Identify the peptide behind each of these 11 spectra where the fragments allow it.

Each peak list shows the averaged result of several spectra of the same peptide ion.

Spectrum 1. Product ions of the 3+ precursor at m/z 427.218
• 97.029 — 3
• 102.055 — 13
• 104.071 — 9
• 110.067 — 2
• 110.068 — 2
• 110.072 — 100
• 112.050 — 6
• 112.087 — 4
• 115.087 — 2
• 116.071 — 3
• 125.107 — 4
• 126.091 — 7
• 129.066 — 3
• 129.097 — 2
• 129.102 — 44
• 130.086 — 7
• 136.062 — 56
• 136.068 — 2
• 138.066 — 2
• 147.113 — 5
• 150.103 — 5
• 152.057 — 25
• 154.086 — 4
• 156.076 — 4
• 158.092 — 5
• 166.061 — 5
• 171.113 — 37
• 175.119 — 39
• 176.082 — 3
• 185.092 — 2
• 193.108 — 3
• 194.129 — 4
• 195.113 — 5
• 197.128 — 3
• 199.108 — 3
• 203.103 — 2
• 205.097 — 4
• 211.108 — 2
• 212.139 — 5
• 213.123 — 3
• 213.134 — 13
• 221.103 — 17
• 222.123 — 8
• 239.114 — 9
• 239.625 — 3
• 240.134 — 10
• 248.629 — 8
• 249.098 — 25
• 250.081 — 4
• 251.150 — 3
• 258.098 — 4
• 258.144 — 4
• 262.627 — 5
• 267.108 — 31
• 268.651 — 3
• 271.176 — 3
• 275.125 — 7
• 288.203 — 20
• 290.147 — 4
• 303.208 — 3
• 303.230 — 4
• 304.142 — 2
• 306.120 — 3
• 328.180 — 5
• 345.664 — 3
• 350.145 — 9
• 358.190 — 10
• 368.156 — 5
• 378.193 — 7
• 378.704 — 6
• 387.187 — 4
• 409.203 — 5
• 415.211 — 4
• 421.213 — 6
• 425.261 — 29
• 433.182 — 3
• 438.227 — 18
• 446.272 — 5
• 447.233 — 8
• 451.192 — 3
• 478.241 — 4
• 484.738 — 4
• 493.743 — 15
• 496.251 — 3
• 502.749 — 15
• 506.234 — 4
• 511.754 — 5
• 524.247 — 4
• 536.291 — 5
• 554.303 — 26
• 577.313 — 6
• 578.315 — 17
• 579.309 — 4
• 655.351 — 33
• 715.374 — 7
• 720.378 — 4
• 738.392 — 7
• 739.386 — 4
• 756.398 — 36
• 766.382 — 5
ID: (+42.01)-SKEHTTEHLR
Match confidence: 99%
Modifications: acetylation on the N-terminus | Formula: C53H86N18O19 | Taxon: Escherichia coli
Peak assignments:
  110.072 H immonium
  175.119 y1
  756.398 y6
  655.351 y5
  267.108 internal EH
  425.261 y3
  554.303 y4
  249.098 internal EH-H2O
  288.203 y2
  438.227 y7-H2O(2+)
  221.103 internal HT-H2O
  502.749 y8-H2O(2+)
  213.134 y3(2+)
  102.055 a1
  240.134 b2-H2O
  239.114 internal HT
  350.145 internal EHT-H2O
  447.233 y7(2+)
  738.392 y6-H2O
  421.213 precursor-H2O(3+)
  378.704 y6(2+)
  536.291 y4-H2O
  328.180 y5(2+)
  262.627 b4(2+)
  158.092 y1-NH3
  511.754 y8(2+)
  368.156 internal EHT
  112.087 R-NH3 immonium
  506.234 b4-H2O
  739.386 y6-H2O 13C
  258.144 b2
  524.247 b4
  387.187 b3
  271.176 y2-NH3
  496.251 a4
  251.150 internal HL
  268.651 y4-H2O(2+)
  203.103 internal TT
  185.092 b3-H2O(2+)
  304.142 b5-H2O(2+)

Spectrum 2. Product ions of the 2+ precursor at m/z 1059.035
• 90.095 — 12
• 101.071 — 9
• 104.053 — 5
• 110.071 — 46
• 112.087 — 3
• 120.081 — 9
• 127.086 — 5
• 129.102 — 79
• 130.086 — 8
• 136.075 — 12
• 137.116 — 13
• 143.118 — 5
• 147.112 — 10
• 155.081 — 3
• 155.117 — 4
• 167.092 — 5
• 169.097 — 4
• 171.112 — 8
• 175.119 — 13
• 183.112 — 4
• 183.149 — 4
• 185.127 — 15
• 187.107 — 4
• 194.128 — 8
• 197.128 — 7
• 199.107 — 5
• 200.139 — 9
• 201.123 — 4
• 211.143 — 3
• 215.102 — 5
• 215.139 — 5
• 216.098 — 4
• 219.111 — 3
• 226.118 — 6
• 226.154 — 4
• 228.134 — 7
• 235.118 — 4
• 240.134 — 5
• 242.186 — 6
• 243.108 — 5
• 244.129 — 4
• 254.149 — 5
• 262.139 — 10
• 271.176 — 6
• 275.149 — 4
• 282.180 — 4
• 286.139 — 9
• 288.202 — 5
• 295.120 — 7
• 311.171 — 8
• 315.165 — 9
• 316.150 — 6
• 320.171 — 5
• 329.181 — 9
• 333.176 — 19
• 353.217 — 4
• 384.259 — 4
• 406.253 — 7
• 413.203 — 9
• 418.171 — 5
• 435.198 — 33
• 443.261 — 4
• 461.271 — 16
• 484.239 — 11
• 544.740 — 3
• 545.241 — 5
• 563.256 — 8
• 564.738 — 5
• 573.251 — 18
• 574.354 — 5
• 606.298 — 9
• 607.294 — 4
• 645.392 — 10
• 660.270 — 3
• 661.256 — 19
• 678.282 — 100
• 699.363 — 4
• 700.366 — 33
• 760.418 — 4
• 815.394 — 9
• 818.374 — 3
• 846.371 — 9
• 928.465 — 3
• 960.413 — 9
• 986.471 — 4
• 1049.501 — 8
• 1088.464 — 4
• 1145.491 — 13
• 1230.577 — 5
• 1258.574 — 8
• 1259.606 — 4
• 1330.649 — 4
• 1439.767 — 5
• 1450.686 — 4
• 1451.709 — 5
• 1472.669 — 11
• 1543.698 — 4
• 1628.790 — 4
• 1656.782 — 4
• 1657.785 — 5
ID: RYDQDPANQGIVDALKADK
Match confidence: 99%
Modifications: none | Formula: C90H145N27O32 | Taxon: Escherichia coli
Peak assignments:
  678.282 b5
  129.102 y1-H2O
  435.198 b3
  333.176 y3
  661.256 b5-NH3
  573.251 b10(2+)
  461.271 y4
  185.127 internal AL
  1145.491 b10
  136.075 Y immonium
  1472.669 b13
  147.112 y1
  262.139 y2
  645.392 y6
  101.071 Q immonium
  315.165 y3-H2O
  200.139 internal KA
  960.413 b8
  846.371 b7
  286.139 internal VDA
  130.086 y1-NH3
  171.112 internal GI
  1258.574 b11
  563.256 b4
  242.186 internal LK
  316.150 y3-NH3
  418.171 b3-NH3
  143.118 internal GI-CO
  545.241 b4-H2O
  564.738 b10-NH3(2+)
  320.171 b2
  1657.785 b15 13C
  1230.577 a11
  574.354 y5
  215.102 internal VD
  243.108 internal NQ
  443.261 y4-H2O
  187.107 internal VD-CO
  1088.464 b9
  1656.782 b15
  169.097 internal PA
  244.129 y2-H2O
  760.418 y7
  1628.790 a15
  384.259 internal ALKA
  1543.698 b14
  928.465 b17(2+)
  818.374 a7
  112.087 R-NH3 immonium
  544.740 b9(2+)
  660.270 b5-H2O

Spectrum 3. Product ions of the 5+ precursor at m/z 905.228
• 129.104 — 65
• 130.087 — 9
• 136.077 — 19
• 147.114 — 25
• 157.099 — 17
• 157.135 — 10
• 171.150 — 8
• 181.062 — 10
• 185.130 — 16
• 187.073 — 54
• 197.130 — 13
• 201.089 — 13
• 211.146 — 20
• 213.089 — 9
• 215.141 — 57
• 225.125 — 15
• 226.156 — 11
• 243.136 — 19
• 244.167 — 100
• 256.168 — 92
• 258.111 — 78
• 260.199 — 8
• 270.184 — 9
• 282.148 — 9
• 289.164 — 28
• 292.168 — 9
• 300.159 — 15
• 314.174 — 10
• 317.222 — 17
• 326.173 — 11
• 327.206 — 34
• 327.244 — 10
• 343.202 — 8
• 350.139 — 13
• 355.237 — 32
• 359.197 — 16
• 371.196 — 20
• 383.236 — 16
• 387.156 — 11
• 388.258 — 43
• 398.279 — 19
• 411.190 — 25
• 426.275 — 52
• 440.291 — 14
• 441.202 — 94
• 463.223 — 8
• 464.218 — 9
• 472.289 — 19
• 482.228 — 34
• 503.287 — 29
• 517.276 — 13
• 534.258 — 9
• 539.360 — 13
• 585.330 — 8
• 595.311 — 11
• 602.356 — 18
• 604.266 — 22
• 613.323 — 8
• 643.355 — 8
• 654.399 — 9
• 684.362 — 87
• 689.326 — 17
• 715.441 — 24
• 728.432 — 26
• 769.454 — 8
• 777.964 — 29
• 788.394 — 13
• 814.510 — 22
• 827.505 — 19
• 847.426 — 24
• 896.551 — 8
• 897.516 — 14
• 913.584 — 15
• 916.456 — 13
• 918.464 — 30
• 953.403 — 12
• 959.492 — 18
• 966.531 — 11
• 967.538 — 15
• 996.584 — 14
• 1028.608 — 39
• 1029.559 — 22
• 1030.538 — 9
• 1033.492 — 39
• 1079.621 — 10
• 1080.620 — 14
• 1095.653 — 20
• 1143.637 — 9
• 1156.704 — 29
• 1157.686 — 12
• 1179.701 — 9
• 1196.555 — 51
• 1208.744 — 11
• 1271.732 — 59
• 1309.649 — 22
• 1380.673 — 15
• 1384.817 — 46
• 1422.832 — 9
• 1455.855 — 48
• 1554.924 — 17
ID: SQGN(+0.98)MAVTYKPLSDSEWHELGASDPGLASGDYKLQVGDLDNR
Match confidence: 60%
Peak assignments:
  289.164 y2
  136.077 Y immonium
  959.492 y18(2+)
  689.326 y6
  788.394 y7
  517.276 y4
  916.456 y8
  953.403 b9

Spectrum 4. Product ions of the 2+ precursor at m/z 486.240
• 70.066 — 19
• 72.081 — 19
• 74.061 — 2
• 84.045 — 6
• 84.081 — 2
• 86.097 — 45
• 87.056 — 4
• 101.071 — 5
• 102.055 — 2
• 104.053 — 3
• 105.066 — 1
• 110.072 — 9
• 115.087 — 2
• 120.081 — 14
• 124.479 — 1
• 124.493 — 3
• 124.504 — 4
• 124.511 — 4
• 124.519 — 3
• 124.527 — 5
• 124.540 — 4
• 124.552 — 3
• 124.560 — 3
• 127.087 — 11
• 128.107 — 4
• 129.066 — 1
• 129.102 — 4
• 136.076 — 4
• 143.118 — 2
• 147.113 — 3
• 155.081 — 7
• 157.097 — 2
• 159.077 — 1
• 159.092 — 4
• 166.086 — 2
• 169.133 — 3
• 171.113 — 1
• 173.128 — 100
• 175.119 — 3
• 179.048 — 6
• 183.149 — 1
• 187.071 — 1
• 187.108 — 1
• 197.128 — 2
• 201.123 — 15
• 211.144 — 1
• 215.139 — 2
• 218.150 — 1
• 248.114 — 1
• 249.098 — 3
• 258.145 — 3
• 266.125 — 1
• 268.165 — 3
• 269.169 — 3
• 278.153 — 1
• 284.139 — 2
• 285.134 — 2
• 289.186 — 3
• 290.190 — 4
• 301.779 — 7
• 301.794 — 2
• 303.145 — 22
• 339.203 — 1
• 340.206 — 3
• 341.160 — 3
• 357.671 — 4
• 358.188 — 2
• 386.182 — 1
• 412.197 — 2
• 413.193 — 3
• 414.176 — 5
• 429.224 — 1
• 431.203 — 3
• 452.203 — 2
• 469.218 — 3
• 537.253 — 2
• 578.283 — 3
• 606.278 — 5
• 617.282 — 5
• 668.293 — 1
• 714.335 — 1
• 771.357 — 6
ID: SIGPWQHF
Match confidence: 99%
Modifications: none | Formula: C47H62N12O11 | Taxon: Escherichia coli
Peak assignments:
  173.128 a2
  86.097 L/I immonium
  303.145 y2
  70.066 P immonium
  201.123 b2
  120.081 F immonium
  127.087 internal GP-CO
  110.072 H immonium
  155.081 internal GP
  84.045 Q-NH3 immonium
  771.357 y6
  617.282 y4
  414.176 y3-NH3
  101.071 Q immonium
  159.092 W immonium
  357.671 y5(2+)
  431.203 y3
  413.193 y3-H2O
  469.218 internal GPWQ
  341.160 internal GPW
  268.165 internal IGP
  258.145 b3
  166.086 y1
  412.197 internal PWQ
  143.118 internal IG-CO
  284.139 internal PW
  285.134 y2-H2O
  452.203 internal WQH
  714.335 y5
  386.182 y6(2+)
  266.125 internal QH
  171.113 internal IG

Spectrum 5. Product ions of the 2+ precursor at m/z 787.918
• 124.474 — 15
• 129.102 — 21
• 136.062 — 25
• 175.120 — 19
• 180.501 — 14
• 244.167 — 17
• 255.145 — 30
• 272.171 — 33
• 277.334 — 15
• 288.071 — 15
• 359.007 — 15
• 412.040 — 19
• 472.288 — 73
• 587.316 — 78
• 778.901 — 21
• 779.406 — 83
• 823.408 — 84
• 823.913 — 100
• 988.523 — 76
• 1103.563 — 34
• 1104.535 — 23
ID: RFIAATNVN(+0.98)DTVPR
Match confidence: 90%
Modifications: deamidation on N9 | Formula: C68H111N21O22 | Taxon: Escherichia coli
Peak assignments:
  779.406 precursor-NH3(2+)
  587.316 y5
  988.523 b9
  472.288 y4
  1103.563 b10
  272.171 y2
  255.145 y2-NH3
  778.901 precursor-H2O(2+)
  175.120 y1

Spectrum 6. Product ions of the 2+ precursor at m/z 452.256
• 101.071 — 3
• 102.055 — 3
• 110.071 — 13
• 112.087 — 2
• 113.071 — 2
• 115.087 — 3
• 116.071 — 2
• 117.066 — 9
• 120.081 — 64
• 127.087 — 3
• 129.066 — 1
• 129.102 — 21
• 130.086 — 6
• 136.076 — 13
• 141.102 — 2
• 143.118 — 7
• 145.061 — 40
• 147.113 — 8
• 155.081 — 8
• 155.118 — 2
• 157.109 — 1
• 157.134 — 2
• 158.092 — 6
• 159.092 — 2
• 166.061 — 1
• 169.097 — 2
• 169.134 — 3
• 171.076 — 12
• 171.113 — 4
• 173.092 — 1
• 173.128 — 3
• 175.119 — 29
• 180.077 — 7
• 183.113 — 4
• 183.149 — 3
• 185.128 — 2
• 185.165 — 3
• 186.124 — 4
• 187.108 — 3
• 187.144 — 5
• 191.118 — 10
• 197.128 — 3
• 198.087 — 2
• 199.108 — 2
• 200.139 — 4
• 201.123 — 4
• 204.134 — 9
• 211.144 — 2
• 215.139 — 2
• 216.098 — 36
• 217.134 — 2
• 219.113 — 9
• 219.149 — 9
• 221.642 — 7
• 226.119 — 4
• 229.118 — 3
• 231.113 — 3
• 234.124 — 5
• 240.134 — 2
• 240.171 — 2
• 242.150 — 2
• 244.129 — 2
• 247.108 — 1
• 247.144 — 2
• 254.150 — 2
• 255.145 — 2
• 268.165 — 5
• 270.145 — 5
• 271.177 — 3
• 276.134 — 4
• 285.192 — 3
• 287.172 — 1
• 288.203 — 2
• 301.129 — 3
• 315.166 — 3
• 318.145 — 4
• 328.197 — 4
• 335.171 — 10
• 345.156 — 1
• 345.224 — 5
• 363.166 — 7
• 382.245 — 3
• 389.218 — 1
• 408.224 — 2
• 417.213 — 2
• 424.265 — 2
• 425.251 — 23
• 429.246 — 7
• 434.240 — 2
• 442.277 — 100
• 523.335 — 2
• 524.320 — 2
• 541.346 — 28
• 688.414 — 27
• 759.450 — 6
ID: SGAFVPGIR
Match confidence: 99%
Modifications: none | Formula: C41H66N12O11 | Taxon: Escherichia coli
Peak assignments:
  442.277 y4
  120.081 F immonium
  145.061 b2
  216.098 b3
  175.119 y1
  541.346 y5
  688.414 y6
  425.251 y4-NH3
  335.171 a4
  191.118 internal AF-CO
  117.066 a2
  219.113 internal AF
  219.149 internal FV-CO
  155.081 internal PG
  363.166 b4
  221.642 y4(2+)
  143.118 internal GI-CO
  759.450 y7
  158.092 y1-NH3
  268.165 internal PGI
  345.224 y3
  328.197 y3-NH3
  171.113 internal GI
  276.134 internal GAF
  101.071 internal GA-CO
  271.177 y5(2+)
  169.134 internal VP-CO
  127.087 internal PG-CO
  197.128 internal VP
  112.087 R-NH3 immonium
  524.320 y5-NH3
  254.150 internal VPG
  247.144 internal FV
  198.087 b3-H2O
  288.203 y2
  424.265 y4-H2O
  345.156 b4-H2O
  129.066 internal GA
  157.109 y1-H2O

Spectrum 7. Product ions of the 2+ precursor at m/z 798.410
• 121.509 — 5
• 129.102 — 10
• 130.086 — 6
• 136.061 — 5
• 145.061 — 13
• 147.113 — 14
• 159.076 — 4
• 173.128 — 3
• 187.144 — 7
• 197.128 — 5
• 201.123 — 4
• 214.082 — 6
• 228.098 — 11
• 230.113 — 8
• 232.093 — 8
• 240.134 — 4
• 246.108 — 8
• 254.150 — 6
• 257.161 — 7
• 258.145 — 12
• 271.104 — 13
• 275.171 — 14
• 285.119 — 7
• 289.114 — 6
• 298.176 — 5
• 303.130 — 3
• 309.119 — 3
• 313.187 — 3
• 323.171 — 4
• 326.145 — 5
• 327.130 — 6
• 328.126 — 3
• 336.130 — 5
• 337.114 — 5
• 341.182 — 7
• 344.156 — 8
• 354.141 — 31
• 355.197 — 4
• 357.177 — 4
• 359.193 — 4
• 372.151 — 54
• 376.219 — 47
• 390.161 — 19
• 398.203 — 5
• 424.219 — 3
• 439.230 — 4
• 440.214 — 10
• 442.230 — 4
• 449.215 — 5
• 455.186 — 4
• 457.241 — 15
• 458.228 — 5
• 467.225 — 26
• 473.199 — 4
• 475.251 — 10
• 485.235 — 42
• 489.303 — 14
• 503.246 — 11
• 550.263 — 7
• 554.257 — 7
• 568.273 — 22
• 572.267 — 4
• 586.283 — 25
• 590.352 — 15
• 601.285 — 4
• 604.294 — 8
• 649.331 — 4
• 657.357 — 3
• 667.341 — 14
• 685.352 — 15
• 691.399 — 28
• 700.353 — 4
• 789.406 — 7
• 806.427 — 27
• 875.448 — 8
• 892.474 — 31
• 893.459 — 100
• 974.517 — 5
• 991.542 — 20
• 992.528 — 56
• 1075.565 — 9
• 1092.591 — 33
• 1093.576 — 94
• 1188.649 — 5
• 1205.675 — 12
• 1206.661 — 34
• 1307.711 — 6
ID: SGSGTLTVSN(+0.98)TTLTQK
Match confidence: 99%
Modifications: deamidation on N10 | Formula: C65H114N18O28 | Taxon: Escherichia coli
Peak assignments:
  893.459 y8
  1093.576 y10
  992.528 y9
  372.151 b5-H2O
  376.219 y3
  485.235 b6-H2O
  1206.661 y11
  691.399 y6
  806.427 y7
  586.283 b7-H2O
  390.161 b5
  590.352 y5
  685.352 b8-H2O
  489.303 y4
  147.113 y1
  275.171 y2
  145.061 b2
  271.104 b4-H2O
  258.145 y2-NH3
  503.246 b6
  228.098 internal SGT-H2O
  475.251 a6
  129.102 y1-H2O
  1075.565 y10-H2O
  875.448 y8-H2O
  232.093 b3
  604.294 b7
  230.113 internal TQ
  246.108 internal SGT
  789.406 precursor-H2O(2+)
  257.161 y2-H2O
  289.114 b4
  1307.711 y12
  214.082 b3-H2O
  130.086 y1-NH3
  974.517 y9-H2O
  1188.649 y11-H2O
  359.193 y3-NH3
  201.123 internal TV
  159.076 internal GT
  303.130 internal GSGT
  173.128 internal TV-CO

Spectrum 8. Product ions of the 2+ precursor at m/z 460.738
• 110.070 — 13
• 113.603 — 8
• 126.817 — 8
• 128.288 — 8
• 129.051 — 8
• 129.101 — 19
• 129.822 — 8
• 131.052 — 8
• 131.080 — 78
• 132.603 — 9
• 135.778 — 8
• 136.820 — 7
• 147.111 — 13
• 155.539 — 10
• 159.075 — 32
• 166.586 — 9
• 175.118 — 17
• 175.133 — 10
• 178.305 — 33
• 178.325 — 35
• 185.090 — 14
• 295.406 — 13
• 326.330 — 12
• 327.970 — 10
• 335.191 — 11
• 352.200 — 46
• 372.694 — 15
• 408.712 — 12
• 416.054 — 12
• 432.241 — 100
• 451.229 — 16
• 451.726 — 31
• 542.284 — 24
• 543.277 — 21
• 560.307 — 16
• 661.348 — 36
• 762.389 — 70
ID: SATTQPSTK
Match confidence: 99%
Modifications: none | Formula: C37H65N11O16 | Taxon: Escherichia coli
Peak assignments:
  432.241 y4
  131.080 a2
  762.389 y7
  661.348 y6
  159.075 b2
  451.726 precursor-H2O(2+)
  542.284 y5-H2O
  543.277 y5-NH3
  129.101 y1-H2O
  560.307 y5
  372.694 y7-H2O(2+)
  185.090 internal PS
  147.111 y1
  408.712 y8-NH3(2+)
  335.191 y3

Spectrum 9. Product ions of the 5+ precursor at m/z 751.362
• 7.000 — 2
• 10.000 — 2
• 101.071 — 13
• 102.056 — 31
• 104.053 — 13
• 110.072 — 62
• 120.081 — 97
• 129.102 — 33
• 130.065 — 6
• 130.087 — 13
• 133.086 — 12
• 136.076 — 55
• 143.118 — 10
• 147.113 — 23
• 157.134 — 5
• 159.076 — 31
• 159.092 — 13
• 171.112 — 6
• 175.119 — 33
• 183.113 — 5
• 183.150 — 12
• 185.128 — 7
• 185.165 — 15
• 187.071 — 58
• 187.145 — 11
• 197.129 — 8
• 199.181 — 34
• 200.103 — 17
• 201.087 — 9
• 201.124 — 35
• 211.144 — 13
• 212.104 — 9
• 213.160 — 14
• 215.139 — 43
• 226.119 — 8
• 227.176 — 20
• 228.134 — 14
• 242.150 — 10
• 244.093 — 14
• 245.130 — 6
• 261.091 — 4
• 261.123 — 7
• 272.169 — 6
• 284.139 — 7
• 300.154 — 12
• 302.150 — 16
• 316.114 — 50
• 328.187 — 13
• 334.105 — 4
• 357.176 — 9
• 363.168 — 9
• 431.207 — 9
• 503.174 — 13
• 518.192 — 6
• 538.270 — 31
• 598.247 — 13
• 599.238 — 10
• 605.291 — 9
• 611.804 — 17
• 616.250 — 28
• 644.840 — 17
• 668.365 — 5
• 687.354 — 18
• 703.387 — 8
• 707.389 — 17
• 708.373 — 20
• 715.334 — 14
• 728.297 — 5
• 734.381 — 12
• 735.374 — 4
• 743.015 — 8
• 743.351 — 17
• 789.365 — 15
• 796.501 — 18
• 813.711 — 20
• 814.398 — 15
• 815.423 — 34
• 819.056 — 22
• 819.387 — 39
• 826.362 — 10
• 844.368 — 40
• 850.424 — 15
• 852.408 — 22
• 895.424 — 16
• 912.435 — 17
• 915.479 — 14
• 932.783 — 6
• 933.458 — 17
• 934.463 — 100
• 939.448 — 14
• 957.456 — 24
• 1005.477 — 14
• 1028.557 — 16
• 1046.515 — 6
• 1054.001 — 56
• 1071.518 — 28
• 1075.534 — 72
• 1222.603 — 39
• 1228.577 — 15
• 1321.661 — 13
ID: SGDDQLVEIIEVPNHPWFVAC(+57.02)QFHPEFTSTPR
Match confidence: 99%
Modifications: carbamidomethylation on C21 | Formula: C170H246N44O51S | Taxon: Escherichia coli
Peak assignments:
  934.463 y8
  120.081 F immonium
  110.072 H immonium
  1054.001 y17(2+)
  844.368 b8
  1222.603 y31(3+)
  819.387 y7-H2O
  175.119 y1
  102.056 E immonium
  1071.518 y9
  616.250 b6
  957.456 b9
  819.056 y20(3+)
  708.373 y6
  912.435 y15(2+)
  789.365 y13(2+)
  1005.477 y16(2+)
  939.448 b9-H2O
  715.334 b7
  598.247 b6-H2O
  159.092 W immonium
  503.174 b5
  101.071 Q immonium
  826.362 b8-H2O
  599.238 b6-NH3
  357.176 internal DQL
  431.207 internal PWF
  932.783 y23(3+)
  1046.515 y26(3+)
  272.169 y2

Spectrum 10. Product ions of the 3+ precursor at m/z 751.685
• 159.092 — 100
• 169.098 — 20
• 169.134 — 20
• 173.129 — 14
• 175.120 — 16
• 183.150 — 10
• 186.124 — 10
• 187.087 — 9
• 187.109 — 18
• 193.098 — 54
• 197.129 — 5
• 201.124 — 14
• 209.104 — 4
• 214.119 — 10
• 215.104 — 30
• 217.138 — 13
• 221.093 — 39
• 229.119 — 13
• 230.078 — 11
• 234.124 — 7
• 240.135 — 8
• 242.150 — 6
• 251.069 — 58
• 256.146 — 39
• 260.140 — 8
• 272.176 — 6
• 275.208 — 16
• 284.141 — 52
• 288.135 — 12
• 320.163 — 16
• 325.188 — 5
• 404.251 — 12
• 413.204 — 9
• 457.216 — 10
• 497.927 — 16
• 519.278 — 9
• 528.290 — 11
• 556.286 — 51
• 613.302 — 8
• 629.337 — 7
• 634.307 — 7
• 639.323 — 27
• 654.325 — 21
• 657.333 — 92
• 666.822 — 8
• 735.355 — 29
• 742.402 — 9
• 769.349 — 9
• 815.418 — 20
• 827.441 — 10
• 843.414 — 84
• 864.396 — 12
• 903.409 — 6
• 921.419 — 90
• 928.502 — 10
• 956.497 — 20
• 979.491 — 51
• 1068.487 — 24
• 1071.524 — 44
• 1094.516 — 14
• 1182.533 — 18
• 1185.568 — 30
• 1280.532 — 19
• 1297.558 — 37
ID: RENGVTWLDNFGETDDEKK
Match confidence: 99%
Modifications: none | Formula: C96H145N27O36 | Taxon: Escherichia coli
Peak assignments:
  159.092 W immonium
  657.333 b6
  921.419 y8
  843.414 b7
  556.286 b5
  1071.524 b9
  1297.558 y11
  1185.568 b10
  735.355 y6
  639.323 b6-H2O
  1068.487 y9
  815.418 a7
  956.497 b8
  1280.532 y11-NH3
  1182.533 y10
  275.208 y2
  320.163 b6-H2O(2+)
  173.129 internal VT-CO
  201.124 internal VT
  229.119 internal LD
  864.396 y7
  404.251 y3
  288.135 internal TW
  528.290 a5
  230.078 internal DN
  457.216 b4
  928.502 a8
  413.204 b7-H2O(2+)
  519.278 y4
  666.822 b11(2+)
  260.140 y4(2+)
  634.307 y5
  629.337 a6
  903.409 y8-H2O

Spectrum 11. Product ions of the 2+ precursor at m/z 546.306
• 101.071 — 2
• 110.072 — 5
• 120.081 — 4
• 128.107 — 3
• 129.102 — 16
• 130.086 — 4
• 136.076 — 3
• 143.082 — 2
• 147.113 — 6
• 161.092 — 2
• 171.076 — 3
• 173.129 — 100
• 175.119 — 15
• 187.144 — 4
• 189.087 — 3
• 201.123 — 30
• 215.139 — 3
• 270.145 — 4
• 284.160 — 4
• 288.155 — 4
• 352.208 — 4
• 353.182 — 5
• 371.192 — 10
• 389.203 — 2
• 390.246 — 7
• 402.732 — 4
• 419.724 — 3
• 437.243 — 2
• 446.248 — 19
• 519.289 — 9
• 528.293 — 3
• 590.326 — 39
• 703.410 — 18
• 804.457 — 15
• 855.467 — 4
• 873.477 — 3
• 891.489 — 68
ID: SISTIAESKR
Match confidence: 99%
Modifications: none | Formula: C45H82N14O17 | Taxon: Escherichia coli
Peak assignments:
  173.129 a2
  891.489 y8
  590.326 y5
  201.123 b2
  446.248 y8(2+)
  703.410 y6
  175.119 y1
  804.457 y7
  371.192 b4-H2O
  519.289 y4
  390.246 y3
  352.208 y6(2+)
  288.155 b3
  187.144 internal TI-CO
  270.145 b3-H2O
  402.732 y7(2+)
  189.087 internal ST
  215.139 internal TI
  171.076 internal ST-H2O
  873.477 y8-H2O
  161.092 internal ST-CO
  437.243 y8-H2O(2+)
  389.203 b4

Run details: The material is from Escherichia coli. Fragmentation | HCD.